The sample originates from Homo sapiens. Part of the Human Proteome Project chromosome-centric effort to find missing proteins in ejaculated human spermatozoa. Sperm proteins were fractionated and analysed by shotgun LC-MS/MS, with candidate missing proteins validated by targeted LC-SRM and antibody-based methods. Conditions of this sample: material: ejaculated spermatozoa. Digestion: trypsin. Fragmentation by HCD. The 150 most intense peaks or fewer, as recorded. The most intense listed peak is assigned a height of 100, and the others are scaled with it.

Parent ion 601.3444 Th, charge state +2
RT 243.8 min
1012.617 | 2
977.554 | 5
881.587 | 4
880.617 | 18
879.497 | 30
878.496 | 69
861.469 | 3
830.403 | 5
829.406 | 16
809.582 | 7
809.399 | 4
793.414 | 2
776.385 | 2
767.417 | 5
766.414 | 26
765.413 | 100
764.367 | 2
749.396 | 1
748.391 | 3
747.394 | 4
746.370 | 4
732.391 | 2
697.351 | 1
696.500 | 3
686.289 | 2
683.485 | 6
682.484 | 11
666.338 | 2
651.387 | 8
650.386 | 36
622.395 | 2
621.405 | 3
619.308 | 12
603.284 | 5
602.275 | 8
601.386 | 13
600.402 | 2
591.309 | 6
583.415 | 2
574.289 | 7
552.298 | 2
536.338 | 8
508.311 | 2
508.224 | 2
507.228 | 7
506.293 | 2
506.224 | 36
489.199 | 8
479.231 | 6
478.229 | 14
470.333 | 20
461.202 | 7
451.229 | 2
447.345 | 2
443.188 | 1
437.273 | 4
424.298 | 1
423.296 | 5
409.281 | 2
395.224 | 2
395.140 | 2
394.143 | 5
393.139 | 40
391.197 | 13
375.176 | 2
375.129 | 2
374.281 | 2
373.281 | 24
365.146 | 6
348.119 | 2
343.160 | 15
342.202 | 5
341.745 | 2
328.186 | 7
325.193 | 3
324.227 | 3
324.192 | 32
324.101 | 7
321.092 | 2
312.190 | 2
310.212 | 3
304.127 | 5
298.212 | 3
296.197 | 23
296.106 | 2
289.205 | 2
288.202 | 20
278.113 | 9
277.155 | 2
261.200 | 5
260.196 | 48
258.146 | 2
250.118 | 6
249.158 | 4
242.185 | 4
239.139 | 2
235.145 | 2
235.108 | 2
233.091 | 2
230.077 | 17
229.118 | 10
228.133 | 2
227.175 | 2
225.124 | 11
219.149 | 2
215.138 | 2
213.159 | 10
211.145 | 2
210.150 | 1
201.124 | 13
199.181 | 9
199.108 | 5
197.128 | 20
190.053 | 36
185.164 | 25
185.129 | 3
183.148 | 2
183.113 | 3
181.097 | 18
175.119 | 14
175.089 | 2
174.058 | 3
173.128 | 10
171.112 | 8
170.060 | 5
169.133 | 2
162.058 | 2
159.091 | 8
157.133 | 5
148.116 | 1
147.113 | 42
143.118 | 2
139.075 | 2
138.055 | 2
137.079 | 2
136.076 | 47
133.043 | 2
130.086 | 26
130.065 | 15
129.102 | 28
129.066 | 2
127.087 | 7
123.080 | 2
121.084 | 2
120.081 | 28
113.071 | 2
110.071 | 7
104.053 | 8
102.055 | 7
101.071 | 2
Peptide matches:
- [Gln->pyro-Glu]-QLVLDNYILK (confidence 99%)
PTMs: cyclisation to pyroglutamate on the N-terminus | Intensity explained: 64% | Cleavages seen: 8 of 9 | Protein match: Coiled-coil domain-containing protein 63 (CCDC63, Q8NA47) | Position in protein: 527-536 | Species: Homo sapiens | Neutral mass: 1200.674 Da
Fragment matches: 765.413 y6 | 878.496 y7 | 260.196 y2 | 136.076 immonium Y | 147.113 y1 | 393.139 int DNY | 650.386 y5 | 506.224 int LDNY | 324.192 b3 | 879.497 y7 isotope | 129.102 y1-H2O | 130.086 y1-NH3 | 766.414 y6 isotope | 185.164 int LV-CO | 373.281 y3 | 296.197 a3 | 197.128 a2 | 230.077 int DN | 829.406 b7 | 343.160 int LDN | 201.124 int LD-CO | 391.197 int NYI | 225.124 b2 | 229.118 int LD | 213.159 int LV | 278.113 int NY | 199.181 int IL-CO | 651.387 y5 isotope | 536.338 y4 | 328.186 int VLD | 507.228 int LDNY isotope | 250.118 int NY-CO | 394.143 int DNY isotope | 830.403 b7 isotope | 261.200 y2 isotope | 977.554 y8 | 767.417 y6 2nd isotope | 747.394 y6-H2O | 249.158 int YI-CO | 437.273 b4 | 242.185 y2-H2O | 748.391 y6-H2O isotope | 861.469 y7-NH3 | 325.193 b3 isotope | 227.175 int IL | 409.281 a4 | 374.281 y3 isotope | 552.298 b5 | 137.079 immonium Y isotope | 277.155 int YI | 666.338 b6 | 101.071 immonium Q | 148.116 y1 isotope | 749.396 y6-H2O 2nd isotope